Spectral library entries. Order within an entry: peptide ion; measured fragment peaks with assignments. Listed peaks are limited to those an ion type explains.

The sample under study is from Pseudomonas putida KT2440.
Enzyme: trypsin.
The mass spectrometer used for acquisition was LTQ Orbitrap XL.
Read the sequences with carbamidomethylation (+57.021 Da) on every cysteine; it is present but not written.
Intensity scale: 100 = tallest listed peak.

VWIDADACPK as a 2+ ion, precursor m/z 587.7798
86.097 79 imm. L/I
129.102 36 y1-H2O
147.112 19 y1
244.164 15 y2
258.160 53 a2
286.154 79 b2
475.235 12 y4
661.297 12 y6
776.325 56 y7
889.406 100 y8
Est. probability: 0.99